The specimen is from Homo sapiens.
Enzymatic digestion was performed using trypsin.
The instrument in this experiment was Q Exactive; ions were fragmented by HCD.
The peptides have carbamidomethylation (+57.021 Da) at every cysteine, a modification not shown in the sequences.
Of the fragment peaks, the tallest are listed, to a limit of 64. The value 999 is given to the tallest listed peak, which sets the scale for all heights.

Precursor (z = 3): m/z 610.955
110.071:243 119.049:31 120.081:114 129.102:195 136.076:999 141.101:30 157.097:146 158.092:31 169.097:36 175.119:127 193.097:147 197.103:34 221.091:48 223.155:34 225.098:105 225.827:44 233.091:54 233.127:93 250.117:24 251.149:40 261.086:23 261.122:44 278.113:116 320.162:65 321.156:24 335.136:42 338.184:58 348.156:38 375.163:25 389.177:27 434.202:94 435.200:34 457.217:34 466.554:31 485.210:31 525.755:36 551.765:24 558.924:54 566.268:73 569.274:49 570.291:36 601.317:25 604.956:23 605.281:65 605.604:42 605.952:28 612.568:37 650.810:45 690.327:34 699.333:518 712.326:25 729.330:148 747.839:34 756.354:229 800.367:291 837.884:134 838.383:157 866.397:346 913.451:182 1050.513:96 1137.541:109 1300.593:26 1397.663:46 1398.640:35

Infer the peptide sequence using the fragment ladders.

The precursor m/z of 610.955 at charge 3+ translates to a neutral mass of 1829.843 Da.

Stepping through the y ions from the C-terminus, beginning from water plus a proton (19.018):
y1 175.119: +156.101 = R
y2 338.184: +163.065 = Y
y4 566.268: +228.084 = maybe M + P, or N + N; order not shown
y5 729.330: +163.062 = Y
y6 800.367: +71.037 = A
y7 913.451: +113.084 = L/I
y8 1050.513: +137.062 = H
y9 1137.541: +87.028 = S
y10 1300.593: +163.052 = Y
y11 1397.663: +97.070 = P
MH+ - last y ion: 433.19 = unidentified residues

Stepping through the b ions from the N-terminus, beginning from a proton (1.007):
b(n) 157.097: +156.090 = maybe R, or G + V; order not shown
b(n) 320.162: +163.065 = Y
b(n) 434.202: +114.040 = N

The steps fix <gap 156.090>YNPYSHLAY<gap 228.084>YR, where a mass stands for residues that they leave open. L is written for L/I.

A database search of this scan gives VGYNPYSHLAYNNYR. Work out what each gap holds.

156.090 Da is VG, whose residues add up to 156.090.
228.084 Da is NN, whose residues add up to 228.086.
Whole peptide: calculated 1829.849 Da, measured 1829.843.

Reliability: 99%
What each peak is: 175.119 is y1, 338.184 is y2, 566.268 is y4, 729.330 is y5, 800.367 is y6, 913.451 is y7, 1050.513 is y8, 525.755 is y8++, 1137.541 is y9, 569.274 is y9++, 1300.593 is y10, 650.810 is y10++, 1397.663 is y11, 699.333 is y11++, 756.354 is y12++, 837.884 is y13++, 558.924 is y13+++, 866.397 is y14++, 157.097 is b2, 320.162 is b3, 434.202 is b4, 551.765 is b10++, 690.327 is b12++, 158.092 is y1-NH3, 321.156 is y2-NH3, 435.200 is y3-NH3, 747.839 is y12-NH3++, 129.102 is a2, 604.956 is parent-H2O+++, 605.281 is parent-NH3+++, 193.097 is int GY-CO, 197.103 is int SH-CO, 221.091 is int GY, 223.155 is int HL-CO, 225.098 is int SH, 233.127 is int PY-CO, 250.117 is int YN-CO, 251.149 is int HL, 261.122 is int PY, 278.113 is int YN, 335.136 is int GYN, 348.156 is int PYS, 375.163 is int YNP, 485.210 is int PYSH, 110.071 is immonium H, 136.076 is immonium Y, 838.383 is y13++ 13C